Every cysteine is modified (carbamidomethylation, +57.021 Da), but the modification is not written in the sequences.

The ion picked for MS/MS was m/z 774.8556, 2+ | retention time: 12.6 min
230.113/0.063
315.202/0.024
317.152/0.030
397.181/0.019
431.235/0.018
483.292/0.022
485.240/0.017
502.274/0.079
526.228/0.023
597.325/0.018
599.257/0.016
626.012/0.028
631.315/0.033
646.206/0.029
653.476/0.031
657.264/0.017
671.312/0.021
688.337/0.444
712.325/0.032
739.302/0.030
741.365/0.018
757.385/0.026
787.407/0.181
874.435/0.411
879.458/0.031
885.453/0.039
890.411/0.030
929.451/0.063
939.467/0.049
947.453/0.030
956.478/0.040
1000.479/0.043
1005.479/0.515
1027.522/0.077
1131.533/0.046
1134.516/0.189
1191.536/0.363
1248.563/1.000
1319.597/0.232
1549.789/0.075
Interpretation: SAAAGGEMSVGEAQQR
Match confidence: almost certain
Formula: C60H101N21O25S | Error: -2.0 ppm | Protein match: Uncharacterized protein (CHLRE_03g172950v5, A0A2K3DX78)
Labelled peaks:
| m/z | ion |
|---|---|
| 431.24 | y3 +QQR |
| 502.27 | y4 +A |
| 631.32 | y5 +E |
| 688.34 | y6 +G |
| 787.41 | y7 +V |
| 874.44 | y8 +S |
| 1005.48 | y9 +M |
| 1134.52 | y10 +E |
| 1191.54 | y11 +G |
| 1248.56 | y12 +G |
| 1319.60 | y13 +A |
| 230.11 | b3 +SAA |
| 485.24 | y4-17 |
| 671.31 | y6-17 |
| 397.18 | b6-18 |
| 526.23 | b7-18 |
| 657.26 | b8-18 |

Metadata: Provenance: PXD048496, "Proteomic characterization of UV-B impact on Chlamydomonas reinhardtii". Species of origin: Chlamydomonas reinhardtii. The sample: material: cells, membrane-enriched pellet; treatment: UV-B; time: 16 h; medium: High Salt Medium. Proteins were digested with trypsin. Instrument: Q Exactive HF.